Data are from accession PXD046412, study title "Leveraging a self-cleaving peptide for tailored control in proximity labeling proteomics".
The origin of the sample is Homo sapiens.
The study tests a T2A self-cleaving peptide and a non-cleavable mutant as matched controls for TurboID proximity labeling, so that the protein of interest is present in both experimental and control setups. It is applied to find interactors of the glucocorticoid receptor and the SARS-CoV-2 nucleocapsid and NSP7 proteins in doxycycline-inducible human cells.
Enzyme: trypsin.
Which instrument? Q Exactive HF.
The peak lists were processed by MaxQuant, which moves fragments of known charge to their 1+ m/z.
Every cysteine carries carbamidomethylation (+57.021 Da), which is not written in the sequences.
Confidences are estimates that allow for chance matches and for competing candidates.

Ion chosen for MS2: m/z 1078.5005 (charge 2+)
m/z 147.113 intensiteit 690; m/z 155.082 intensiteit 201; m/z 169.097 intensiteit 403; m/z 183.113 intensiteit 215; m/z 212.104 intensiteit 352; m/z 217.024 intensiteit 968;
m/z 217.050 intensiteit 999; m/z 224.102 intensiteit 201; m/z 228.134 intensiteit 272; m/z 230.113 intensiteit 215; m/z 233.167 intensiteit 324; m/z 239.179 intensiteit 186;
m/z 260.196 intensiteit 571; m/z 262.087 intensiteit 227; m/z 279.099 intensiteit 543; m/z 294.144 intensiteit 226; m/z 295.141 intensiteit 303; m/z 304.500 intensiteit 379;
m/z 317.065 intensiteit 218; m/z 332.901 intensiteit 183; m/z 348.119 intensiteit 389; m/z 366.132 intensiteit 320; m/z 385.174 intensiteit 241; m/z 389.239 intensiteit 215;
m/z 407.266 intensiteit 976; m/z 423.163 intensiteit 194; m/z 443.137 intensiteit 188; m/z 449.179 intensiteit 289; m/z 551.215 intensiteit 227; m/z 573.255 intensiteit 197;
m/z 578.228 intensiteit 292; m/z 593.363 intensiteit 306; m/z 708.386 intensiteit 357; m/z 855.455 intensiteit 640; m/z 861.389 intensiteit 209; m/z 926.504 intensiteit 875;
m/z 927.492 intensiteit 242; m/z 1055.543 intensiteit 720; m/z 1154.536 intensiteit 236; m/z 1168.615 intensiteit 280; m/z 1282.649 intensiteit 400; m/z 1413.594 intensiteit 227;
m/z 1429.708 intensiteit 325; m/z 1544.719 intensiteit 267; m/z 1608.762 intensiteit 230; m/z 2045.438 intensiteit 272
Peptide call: NGPNTENM[Oxidation]NLEAFDSVFIK
Probability correct: 99%
Modifications: oxidation on M8
Calculated mass: 2154.9892 Da
Precursor mass error: -1.3 ppm
Share of listed intensity explained: 37%
Bonds covered: 11 of 18
Protein match: Protein TASOR 2 (TASOR2, Q5VWN6)
Position in protein: 1243-1261
Organism: Homo sapiens
Order not shown by the fragments: N1-N7, S15-V16
Peaks accounted for: y(1) = 147.113, y(2) = 260.196, y(3) = 407.266, y(5) = 593.363, y(6) = 708.386, y(7) = 855.455, y(8) = 926.504, y(9) = 1055.543, y(10) = 1168.615, y(11) = 1282.649, y(12) = 1429.708